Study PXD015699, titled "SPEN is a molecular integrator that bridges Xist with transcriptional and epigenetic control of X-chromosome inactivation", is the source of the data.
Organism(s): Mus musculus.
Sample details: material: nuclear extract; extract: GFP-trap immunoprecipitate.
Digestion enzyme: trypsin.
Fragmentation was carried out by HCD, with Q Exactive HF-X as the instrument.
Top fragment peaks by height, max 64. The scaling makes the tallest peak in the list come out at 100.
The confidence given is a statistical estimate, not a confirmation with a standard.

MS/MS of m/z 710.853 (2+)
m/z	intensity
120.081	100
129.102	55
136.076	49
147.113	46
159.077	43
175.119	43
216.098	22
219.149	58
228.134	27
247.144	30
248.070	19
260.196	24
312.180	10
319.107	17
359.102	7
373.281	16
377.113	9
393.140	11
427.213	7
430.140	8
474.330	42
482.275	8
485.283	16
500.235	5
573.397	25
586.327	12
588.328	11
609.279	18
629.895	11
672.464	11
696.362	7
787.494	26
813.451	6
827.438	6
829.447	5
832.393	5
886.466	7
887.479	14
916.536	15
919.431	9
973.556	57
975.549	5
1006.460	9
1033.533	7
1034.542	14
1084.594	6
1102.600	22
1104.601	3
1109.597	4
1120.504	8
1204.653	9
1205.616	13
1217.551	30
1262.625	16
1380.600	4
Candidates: {"ASGCEGEDVVTLLK": "99%"}
Modifications: none
Bonds covered: 12 of 13
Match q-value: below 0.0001
Source protein: Hexokinase-2 (Hk2, O08528)
Organism: Mus musculus
Neutral mass: 1419.691 Da
Explained peaks:
120.081	100	n/a
129.102	55	y1-H2O
136.076	49	n/a
147.113	46	y1
159.077	43	b2
175.119	43	n/a
216.098	22	b3
219.149	58	n/a
228.134	27	n/a
247.144	30	n/a
248.070	19	SGC internal
260.196	24	y2
312.180	10	n/a
319.107	17	b4
359.102	7	n/a
373.281	16	y3
377.113	9	SGCE internal
393.140	11	n/a
427.213	7	n/a
430.140	8	b5-H2O
474.330	42	y4
482.275	8	n/a
485.283	16	n/a
500.235	5	n/a
573.397	25	y5
586.327	12	n/a
588.328	11	n/a
609.279	18	n/a
629.895	11	n/a
672.464	11	y6
696.362	7	n/a
787.494	26	y7
813.451	6	n/a
827.438	6	n/a
829.447	5	n/a
832.393	5	n/a
886.466	7	n/a
887.479	14	n/a
916.536	15	y8
919.431	9	n/a
973.556	57	y9
975.549	5	n/a
1006.460	9	n/a
1033.533	7	n/a
1034.542	14	n/a
1084.594	6	y10-H2O
1102.600	22	y10
1104.601	3	n/a
1109.597	4	n/a
1120.504	8	n/a
1204.653	9	n/a
1205.616	13	y11
1217.551	30	n/a
1262.625	16	y12
1380.600	4	n/a